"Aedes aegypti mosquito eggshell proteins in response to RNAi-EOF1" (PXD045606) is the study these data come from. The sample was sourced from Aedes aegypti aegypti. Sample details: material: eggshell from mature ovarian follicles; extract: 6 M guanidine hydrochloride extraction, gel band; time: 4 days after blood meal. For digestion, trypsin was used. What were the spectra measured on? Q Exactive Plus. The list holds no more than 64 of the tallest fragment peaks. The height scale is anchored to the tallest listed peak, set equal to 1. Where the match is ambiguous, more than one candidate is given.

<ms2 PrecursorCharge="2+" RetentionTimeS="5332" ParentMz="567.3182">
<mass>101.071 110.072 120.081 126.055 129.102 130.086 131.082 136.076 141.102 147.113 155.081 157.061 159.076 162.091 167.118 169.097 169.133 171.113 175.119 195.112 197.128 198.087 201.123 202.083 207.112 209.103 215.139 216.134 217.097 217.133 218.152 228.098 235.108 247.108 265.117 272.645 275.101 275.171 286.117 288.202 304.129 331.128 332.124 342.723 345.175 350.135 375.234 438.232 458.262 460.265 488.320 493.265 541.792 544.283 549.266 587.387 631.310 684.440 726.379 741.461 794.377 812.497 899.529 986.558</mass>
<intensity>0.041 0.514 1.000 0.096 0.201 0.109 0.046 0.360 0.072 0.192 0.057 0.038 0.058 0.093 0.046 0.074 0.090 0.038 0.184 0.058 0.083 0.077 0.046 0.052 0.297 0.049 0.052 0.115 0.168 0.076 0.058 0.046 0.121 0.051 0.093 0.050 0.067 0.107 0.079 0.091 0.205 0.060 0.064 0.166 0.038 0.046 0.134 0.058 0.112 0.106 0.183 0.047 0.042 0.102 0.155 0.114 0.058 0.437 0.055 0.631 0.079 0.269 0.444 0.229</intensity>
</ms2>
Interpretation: FSSAGPVLSIR
Match confidence: 0.99
PTMs: none
Molecular formula: C51H84N14O15
Mass error: -1.9 ppm
Matched intensity: 56%
Bond coverage: 10 of 10
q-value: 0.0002
From protein: Polyadenylate-binding protein (AaeL_AAEL010318, A6KVV6)
Measured neutral mass: 1132.622 Da
Order taken from the database: none
Peak labels: y1 at 175.119; y2 at 288.202; y3 at 375.234; y4 at 488.320; y5 at 587.387; y6 at 684.440; y6++ at 342.723; y7 at 741.461; y8 at 812.497; y9 at 899.529; y10 at 986.558; b2 at 235.108; b2-H2O at 217.097; b3-H2O at 304.129; a2 at 207.112; internal SA-CO at 131.082; internal GP at 155.081; internal SA at 159.076; internal PV-CO at 169.133; internal PV at 197.128; internal LS at 201.123; Imm-F at 120.081